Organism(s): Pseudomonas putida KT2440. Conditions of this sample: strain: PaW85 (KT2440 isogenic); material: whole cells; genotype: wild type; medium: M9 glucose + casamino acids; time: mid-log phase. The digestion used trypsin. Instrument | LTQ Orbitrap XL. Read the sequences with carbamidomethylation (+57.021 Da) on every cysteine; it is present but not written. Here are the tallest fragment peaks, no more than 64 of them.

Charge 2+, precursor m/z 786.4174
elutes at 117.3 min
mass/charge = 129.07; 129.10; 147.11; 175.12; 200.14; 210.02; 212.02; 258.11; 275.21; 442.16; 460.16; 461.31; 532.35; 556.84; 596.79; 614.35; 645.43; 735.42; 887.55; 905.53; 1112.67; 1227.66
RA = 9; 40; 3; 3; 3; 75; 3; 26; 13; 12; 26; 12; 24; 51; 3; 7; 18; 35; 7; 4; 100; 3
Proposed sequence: AGESDPQEIIASVKK
Estimated confidence: 0.99
Mods: none
Elemental formula: C67H114N18O25
Calculated mass: 1570.8203 Da
Intensity explained: 73%
Bond coverage: 10 of 14
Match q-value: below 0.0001
Protein's organism: Pseudomonas putida
Precursor neutral mass: 1570.820 Da
Order taken from the database: A1-G2, P6-Q7, E8-I9, S12-V13
Annotation:
147.11	y1
275.21	y2
461.31	y4
532.35	y5
645.43	y6
887.55	y8
1112.67	y10
556.84	y10++
614.35	y11++
129.07	b2
258.11	b3
460.16	b5
129.10	y1-H2O
442.16	b5-H2O